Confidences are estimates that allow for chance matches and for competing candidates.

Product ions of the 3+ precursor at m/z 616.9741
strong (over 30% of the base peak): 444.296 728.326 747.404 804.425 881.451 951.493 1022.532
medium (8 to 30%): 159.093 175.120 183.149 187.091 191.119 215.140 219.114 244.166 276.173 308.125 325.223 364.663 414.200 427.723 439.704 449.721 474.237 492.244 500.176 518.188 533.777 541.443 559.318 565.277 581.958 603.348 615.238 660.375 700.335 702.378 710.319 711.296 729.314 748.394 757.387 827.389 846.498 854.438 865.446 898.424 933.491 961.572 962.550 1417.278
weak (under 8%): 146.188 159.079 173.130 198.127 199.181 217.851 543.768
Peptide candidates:
- [Carbamidomethyl]-SSGGDGPLVAFGSTDGVIR (weak, 40%)
- SSGGD[Carbamidomethyl]GPLVAFGSTDGVIR (very weak, 30%)
Measured neutral mass: 1847.900 Da
Interpreted peaks for the leading candidate: 175.120 y1 | 444.296 y4 | 559.318 y5 | 660.375 y6 | 747.404 y7 | 804.425 y8 | 951.493 y9 | 1022.532 y10 | 518.188 b6 | 615.238 b7 | 728.326 b8 | 827.389 b9 | 898.424 b10 | 933.491 y9-H2O | 500.176 b6-H2O | 710.319 b8-H2O | 191.119 internal AF-CO | 219.114 internal AF

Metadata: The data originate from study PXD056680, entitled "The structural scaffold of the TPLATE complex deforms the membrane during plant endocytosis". Origin (species): Arabidopsis thaliana. The protein sample was treated with trypsin for digestion.